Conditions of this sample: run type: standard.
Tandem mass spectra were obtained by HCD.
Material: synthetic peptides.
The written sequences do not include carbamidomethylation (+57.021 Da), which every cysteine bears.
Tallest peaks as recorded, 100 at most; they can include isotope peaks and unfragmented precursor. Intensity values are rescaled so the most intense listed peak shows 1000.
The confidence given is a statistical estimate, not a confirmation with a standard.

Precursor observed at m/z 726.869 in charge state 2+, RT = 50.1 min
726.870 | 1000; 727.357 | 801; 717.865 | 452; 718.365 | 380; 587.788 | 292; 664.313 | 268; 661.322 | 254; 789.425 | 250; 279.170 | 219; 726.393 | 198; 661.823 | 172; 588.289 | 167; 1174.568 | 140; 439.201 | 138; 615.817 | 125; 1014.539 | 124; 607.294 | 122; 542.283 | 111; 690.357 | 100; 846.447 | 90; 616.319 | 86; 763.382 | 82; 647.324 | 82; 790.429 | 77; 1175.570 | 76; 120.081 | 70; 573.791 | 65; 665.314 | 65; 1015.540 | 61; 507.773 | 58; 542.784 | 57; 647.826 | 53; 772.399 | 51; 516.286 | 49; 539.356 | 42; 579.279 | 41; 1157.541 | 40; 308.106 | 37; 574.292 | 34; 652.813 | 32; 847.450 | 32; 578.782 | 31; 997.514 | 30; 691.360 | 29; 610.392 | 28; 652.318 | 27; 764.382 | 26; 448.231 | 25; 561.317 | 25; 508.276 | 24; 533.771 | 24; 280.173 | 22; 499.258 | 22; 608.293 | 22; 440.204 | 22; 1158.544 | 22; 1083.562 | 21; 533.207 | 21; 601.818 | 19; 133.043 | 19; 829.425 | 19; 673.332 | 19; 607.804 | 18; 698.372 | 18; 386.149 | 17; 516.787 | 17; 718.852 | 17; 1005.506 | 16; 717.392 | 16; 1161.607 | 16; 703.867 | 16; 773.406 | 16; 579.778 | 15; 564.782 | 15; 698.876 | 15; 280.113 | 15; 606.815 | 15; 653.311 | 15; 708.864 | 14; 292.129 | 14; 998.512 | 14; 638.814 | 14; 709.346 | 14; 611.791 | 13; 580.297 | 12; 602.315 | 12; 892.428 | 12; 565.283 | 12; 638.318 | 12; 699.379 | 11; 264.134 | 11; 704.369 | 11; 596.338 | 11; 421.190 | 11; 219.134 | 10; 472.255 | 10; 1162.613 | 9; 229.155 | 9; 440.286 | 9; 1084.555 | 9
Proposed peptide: QYRLEVGPACFL
Probability correct: 0.99
Also possible: none close
Mods: only the fixed ones; Monoisotopic mass: 1451.7231 Da; Precursor neutral mass: 1451.723 Da
Annotation: 120.081: immonium F, 133.043: immonium C(cam), 264.134: a2, 279.170: y2, 280.113: internal-CF-28, 280.173: y2 isotope, 292.129: b2, 308.106: internal-CF, 386.149: internal-GPAC, 421.190: y3-18, 439.201: y3, 440.204: y3 isotope, 448.231: b3, 472.255: b8^2, 499.258: b9-17^2, 507.773: b9^2, 508.276: b9^2 isotope, 561.317: b4, 578.782: b10-18^2, 579.279: b10-17^2, 579.778: b10-17^2 isotope, 587.788: b10^2, 588.289: b10^2 isotope, 607.294: y5, 608.293: y5 isotope, 652.318: b11-18^2, 652.813: b11-17^2, 653.311: b11-17^2 isotope, 661.322: b11^2, 661.823: b11^2 isotope, 664.313: y6, 665.314: y6 isotope, 673.332: b5-17, 690.357: b5, 691.360: b5 isotope, 717.865: parent-18^2, 718.365: parent-18^2 isotope, 726.870: parent^2, 763.382: y7, 764.382: y7 isotope, 772.399: b6-17, 773.406: b6-17 isotope, 789.425: b6, 790.429: b6 isotope, 829.425: b7-17, 846.447: b7, 847.450: b7 isotope, 892.428: y8, 997.514: b9-17, 998.512: b9-17 isotope, 1005.506: y9, 1014.539: b9, 1015.540: b9 isotope, 1157.541: b10-17, 1158.544: b10-17 isotope, 1161.607: y10, 1162.613: y10 isotope, 1174.568: b10, 1175.570: b10 isotope